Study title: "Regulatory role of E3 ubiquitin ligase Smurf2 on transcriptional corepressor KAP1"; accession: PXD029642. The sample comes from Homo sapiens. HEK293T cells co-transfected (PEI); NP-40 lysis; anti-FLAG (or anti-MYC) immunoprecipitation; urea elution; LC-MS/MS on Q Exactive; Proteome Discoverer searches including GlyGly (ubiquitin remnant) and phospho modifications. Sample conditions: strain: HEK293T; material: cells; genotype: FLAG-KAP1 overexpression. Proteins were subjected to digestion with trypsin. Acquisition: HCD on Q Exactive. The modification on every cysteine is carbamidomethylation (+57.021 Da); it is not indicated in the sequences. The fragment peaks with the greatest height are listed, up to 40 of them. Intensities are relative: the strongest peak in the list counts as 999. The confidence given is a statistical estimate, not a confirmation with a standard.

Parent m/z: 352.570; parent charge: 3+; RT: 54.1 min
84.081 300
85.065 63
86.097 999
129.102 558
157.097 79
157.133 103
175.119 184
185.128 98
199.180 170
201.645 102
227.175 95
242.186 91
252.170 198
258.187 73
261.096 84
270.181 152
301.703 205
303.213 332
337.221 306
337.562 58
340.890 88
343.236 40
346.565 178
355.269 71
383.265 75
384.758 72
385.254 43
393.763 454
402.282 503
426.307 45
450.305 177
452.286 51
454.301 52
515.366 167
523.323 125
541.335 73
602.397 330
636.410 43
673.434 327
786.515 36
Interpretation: (fo)-KLLASLVKR (confidence 85%)
Monoisotopic mass: 1054.6863 Da
Intensity explained: 95%
Bonds covered: 8 of 8
Protein match: Transcription intermediary factor 1-beta (TRIM28, Q13263)
Organism: Homo sapiens
Residues whose order the peaks leave open: none
Fragment annotation:
84.081 300 imm(K-NH3)
85.065 63 unassigned
86.097 999 imm(L/I)
129.102 558 a1
157.097 79 b1
157.133 103 internal-LA-CO
175.119 184 y1
185.128 98 internal-LA
199.180 170 internal-LL-CO
201.645 102 y3^2
227.175 95 internal-LL
242.186 91 a2
252.170 198 b2-H2O
258.187 73 y4^2
261.096 84 unassigned
270.181 152 b2
301.703 205 y5^2
303.213 332 y2
337.221 306 y6^2
337.562 58 unassigned
340.890 88 unassigned
343.236 40 unassigned
346.565 178 precursor-H2O^3
355.269 71 a3
383.265 75 b3
384.758 72 y7-H2O^2
385.254 43 y3-NH3
393.763 454 y7^2
402.282 503 y3
426.307 45 a4
450.305 177 y8^2
452.286 51 unassigned
454.301 52 b4
515.366 167 y4
523.323 125 b5-H2O
541.335 73 b5
602.397 330 y5
636.410 43 b6-H2O
673.434 327 y6
786.515 36 y7